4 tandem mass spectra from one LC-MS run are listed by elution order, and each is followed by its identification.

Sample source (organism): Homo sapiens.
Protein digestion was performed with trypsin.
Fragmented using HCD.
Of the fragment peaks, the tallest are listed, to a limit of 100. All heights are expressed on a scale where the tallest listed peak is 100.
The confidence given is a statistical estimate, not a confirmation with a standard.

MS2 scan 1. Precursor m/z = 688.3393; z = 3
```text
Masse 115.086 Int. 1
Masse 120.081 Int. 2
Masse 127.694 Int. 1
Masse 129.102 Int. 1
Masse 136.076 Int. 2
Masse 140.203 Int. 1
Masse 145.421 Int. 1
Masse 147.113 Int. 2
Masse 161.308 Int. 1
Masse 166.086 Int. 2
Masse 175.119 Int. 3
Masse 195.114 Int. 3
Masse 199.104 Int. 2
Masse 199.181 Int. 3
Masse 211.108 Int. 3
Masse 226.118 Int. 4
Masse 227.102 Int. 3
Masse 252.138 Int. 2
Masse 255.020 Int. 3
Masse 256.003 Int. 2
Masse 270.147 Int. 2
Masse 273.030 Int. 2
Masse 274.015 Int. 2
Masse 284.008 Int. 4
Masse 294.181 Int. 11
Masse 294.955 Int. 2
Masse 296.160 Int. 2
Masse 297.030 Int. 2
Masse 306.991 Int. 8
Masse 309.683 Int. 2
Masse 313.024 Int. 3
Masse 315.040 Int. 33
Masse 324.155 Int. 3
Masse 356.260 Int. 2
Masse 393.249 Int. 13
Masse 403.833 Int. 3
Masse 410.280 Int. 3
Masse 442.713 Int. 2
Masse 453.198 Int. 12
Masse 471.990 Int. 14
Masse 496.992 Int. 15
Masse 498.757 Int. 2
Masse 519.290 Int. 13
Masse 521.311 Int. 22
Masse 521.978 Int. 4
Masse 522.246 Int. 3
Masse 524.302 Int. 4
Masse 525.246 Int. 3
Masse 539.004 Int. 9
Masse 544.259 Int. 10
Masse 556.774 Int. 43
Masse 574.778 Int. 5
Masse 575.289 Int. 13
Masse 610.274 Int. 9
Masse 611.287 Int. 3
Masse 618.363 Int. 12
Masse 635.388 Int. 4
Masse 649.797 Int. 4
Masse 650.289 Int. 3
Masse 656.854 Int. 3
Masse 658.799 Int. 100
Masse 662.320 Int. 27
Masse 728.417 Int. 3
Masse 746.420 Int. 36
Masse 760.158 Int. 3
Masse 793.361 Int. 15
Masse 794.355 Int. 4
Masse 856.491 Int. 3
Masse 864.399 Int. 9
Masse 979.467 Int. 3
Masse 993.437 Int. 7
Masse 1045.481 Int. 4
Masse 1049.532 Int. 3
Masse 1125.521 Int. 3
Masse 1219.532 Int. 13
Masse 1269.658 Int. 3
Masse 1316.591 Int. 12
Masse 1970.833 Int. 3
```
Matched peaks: 175.119 [y1 +R], 575.289 [y5], 662.320 [y6 +S], 793.361 [y7 +M], 864.399 [y8 +A], 993.437 [y9 +E], 1219.532 [y11 +PE], 610.274 [y11(2+)], 1316.591 [y12 +P], 658.799 [y12(2+)], 226.118 [b2 +PQ], 519.290 [b5 +PPV], 618.363 [b6 +V], 746.420 [b7 +Q], 1269.658 [b12], 649.797 [y12-H2O(2+)], 650.289 [y12-NH3(2+)], 195.114 [int PP], 227.102 [int PE], 294.181 [int PPV], 324.155 [int PPE], 393.249 [int PPVV], 453.198 [int PPEE], 521.311 [int PPVVQ]
Proposed peptide: PQPPVVQPPEEAMSGQQSR at M+1
Certainty: 0.90

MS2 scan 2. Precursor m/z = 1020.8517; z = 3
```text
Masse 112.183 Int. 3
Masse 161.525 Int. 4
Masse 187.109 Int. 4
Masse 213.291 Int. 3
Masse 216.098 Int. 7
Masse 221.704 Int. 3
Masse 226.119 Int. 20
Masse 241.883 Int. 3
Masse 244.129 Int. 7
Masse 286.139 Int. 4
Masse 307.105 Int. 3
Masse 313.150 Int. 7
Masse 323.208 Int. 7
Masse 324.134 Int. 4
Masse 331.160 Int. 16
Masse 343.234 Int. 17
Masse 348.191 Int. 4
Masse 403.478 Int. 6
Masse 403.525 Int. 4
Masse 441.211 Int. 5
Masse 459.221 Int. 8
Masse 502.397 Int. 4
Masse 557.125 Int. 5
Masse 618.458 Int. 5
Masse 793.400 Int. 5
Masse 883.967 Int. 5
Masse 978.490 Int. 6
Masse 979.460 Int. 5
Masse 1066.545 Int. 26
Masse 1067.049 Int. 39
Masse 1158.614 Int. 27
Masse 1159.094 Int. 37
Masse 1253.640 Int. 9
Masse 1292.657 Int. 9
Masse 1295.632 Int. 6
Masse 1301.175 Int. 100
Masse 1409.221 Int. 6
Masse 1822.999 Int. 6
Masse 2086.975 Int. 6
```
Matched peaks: 343.234 [y3 +PVK], 793.400 [y7], 978.490 [y9 +AN], 1066.545 [y20(2+)], 1158.614 [y22(2+) +PS], 1301.175 [y25(2+) +PST], 244.129 [b3 +GSV], 331.160 [b4 +S], 459.221 [b5 +Q], 1292.657 [y25-NH3(2+)], 226.119 [b3-H2O], 313.150 [b4-H2O], 441.211 [b5-H2O], 187.109 [int SV], 216.098 [int SQ], 286.139 [int PST], 323.208 [int PPK], 1067.049 [y20(2+) isotope]
Proposed peptide: GSVSQPSTPSPPKPTGIFQTSANSSFEPVK at M+1
Certainty: 0.85

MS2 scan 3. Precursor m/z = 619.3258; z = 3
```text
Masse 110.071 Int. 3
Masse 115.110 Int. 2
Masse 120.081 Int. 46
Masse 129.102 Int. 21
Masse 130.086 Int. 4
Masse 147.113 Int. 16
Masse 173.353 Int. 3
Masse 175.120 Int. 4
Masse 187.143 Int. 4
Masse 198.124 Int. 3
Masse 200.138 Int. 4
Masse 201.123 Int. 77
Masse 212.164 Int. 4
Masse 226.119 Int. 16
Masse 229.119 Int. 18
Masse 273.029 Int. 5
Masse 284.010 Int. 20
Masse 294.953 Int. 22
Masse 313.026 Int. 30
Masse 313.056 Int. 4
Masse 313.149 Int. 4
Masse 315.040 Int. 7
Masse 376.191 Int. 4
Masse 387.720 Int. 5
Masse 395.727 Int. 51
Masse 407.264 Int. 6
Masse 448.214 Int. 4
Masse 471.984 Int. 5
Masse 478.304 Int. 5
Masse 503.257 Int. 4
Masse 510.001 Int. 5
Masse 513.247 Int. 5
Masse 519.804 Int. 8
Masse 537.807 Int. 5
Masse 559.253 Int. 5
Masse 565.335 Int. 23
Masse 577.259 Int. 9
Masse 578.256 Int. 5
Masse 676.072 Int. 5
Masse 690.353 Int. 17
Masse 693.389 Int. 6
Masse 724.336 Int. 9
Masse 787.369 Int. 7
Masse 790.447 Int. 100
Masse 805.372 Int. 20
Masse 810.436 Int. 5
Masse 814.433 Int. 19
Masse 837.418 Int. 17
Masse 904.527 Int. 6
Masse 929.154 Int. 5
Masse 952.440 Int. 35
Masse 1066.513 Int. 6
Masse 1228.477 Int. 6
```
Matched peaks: 147.113 [y1 +K], 407.264 [y3 +FL], 478.304 [y4 +A], 565.335 [y5 +S], 693.389 [y6 +Q], 790.447 [y7 +P], 395.727 [y7(2+)], 229.119 [b2 +DL], 376.191 [b3 +F], 805.372 [b7], 952.440 [b8 +F], 129.102 [y1-H2O], 130.086 [y1-NH3], 787.369 [b7-H2O], 201.123 [a2], 198.124 [int PQ-CO], 226.119 [int PQ], 313.149 [int PQS], 120.081 [immonium F]
Proposed peptide: DLFGDKEFLPQSAFLK at M+1
Certainty: 0.90

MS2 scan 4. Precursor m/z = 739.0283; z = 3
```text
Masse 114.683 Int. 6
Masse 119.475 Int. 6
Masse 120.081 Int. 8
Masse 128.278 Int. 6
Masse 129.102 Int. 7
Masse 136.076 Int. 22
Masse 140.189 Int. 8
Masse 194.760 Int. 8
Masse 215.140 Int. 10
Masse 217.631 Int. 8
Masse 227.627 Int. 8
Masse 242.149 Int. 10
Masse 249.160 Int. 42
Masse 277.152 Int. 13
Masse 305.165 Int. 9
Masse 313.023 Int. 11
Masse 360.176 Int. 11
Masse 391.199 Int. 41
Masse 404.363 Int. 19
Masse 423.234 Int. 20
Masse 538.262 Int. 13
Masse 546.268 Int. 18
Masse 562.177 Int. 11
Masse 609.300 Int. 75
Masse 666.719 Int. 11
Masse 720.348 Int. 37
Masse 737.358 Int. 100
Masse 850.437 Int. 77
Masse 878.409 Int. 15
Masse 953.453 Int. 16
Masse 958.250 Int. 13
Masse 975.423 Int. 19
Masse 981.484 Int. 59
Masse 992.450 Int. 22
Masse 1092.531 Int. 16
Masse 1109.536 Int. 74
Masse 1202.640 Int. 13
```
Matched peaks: 423.234 [y3 +TFR], 538.262 [y4 +D], 609.300 [y5 +A], 737.358 [y6 +Q], 850.437 [y7 +I], 981.484 [y8 +M], 1109.536 [y9 +Q], 277.152 [b2 +YL], 391.199 [b3 +N], 878.409 [b7], 992.450 [b8 +N], 305.165 [y2-NH3], 360.176 [y6-H2O(2+)], 546.268 [y9-H2O(2+)], 975.423 [b8-NH3], 249.160 [a2], 242.149 [int IQ], 120.081 [immonium F], 136.076 [immonium Y]
Proposed peptide: YLNLMENNIQMIQADTFR at M+1
Certainty: 0.90